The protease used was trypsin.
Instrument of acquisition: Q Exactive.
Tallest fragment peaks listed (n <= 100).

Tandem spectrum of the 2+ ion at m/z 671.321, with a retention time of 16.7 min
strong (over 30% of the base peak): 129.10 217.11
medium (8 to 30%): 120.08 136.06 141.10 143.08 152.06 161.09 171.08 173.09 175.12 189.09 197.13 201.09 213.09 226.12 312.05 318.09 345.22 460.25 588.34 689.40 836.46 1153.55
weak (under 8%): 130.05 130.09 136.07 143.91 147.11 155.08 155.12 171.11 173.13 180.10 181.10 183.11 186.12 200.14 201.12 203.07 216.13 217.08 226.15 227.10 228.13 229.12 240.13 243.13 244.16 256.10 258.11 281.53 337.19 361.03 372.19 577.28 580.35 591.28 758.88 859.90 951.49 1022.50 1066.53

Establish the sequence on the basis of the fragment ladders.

With a charge of 2+, the precursor at m/z 671.321 amounts to 1340.627 Da as a neutral molecule.

y ladder from the C-terminus, baseline water + proton = 19.018:
y1 175.12: +156.10 = R
y3 345.22: +170.10 = perhaps A + V, or G + L/I (order unknown)
y4 460.25: +115.03 = D
y5 588.34: +128.09 = K
y6 689.40: +101.06 = T
y7 836.46: +147.06 = F
y8 951.49: +115.03 = D
y9 1066.53: +115.04 = D
y10 1153.55: +87.02 = S
From the last y ion to the whole peptide (MH+): 188.08 = perhaps S + T (order unknown)

What the steps support is <188.08>SDDFTKD<170.10>R; they leave the rest open.

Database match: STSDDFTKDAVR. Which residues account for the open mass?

188.08 = ST (calculated 188.080)
170.10 = AV (calculated 170.106)
Whole peptide: calculated 1340.621 Da, measured 1340.627.

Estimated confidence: 0.90
Fragment assignments: 120.08 -> imm F, 161.09 -> a2, 171.08 -> b2-18, 175.12 -> y1, 189.09 -> b2, 258.11 -> b3-18, 318.09 -> internal-SDD, 345.22 -> y3, 460.25 -> y4, 577.28 -> y10^2+, 588.34 -> y5, 689.40 -> y6, 836.46 -> y7, 951.49 -> y8, 1066.53 -> y9, 1153.55 -> y10